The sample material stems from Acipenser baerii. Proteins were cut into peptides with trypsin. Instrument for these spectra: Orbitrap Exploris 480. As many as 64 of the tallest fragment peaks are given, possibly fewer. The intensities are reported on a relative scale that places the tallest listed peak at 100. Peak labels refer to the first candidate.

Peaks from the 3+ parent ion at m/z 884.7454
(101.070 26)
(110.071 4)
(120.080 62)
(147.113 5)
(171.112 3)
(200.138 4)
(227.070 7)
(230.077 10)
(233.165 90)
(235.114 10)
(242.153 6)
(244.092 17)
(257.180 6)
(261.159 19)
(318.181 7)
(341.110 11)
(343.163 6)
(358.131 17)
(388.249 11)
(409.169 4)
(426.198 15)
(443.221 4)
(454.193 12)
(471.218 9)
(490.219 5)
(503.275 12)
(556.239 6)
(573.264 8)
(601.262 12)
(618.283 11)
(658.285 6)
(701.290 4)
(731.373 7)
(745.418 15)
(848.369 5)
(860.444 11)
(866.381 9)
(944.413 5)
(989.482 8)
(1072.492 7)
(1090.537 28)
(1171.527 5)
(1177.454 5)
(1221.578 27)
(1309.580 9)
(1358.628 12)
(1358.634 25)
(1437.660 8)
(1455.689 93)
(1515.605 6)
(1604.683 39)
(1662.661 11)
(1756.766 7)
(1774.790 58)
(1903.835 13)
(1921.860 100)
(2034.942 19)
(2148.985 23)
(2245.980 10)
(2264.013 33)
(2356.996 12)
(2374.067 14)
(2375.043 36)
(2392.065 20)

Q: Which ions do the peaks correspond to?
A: y(1) 147.113, y(6) 745.418, y(7) 860.444, y(8) 989.482, y(9) 1090.537, y(10) 1221.578, y(11) 1358.634, y(12) 1455.689, y(13) 1604.683, y(15) 1774.790, y(16) 1921.860, y(17) 2034.942, y(18) 2148.985, y(19) 2264.013, y(20) 2392.065, b(2) 261.159, b(5) 618.283, b(6) 731.373, y(15)-18 1756.766, y(16)-18 1903.835, y(20)-18 2374.067, b(5)-17 601.262, b(20)-18 2375.043, a(2) 233.165, internal GL 171.112, internal DN 230.077, internal QD 244.092, internal IFG 318.181, internal DNI 343.163, internal IQDN 471.218, immonium Q 101.070, immonium H 110.071, immonium F 120.080

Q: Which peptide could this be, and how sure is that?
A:
* FIQDNIFGLC(+45.99)PHMTEDNKDQIK - 99%

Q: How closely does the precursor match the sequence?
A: The m/z calculates to 884.7467, so the error is -1.4 ppm.

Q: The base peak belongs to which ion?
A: The peak at m/z 1921.860 is y(16): the last 16 residues (FGLCPHMTEDNKDQIK), charge 1+.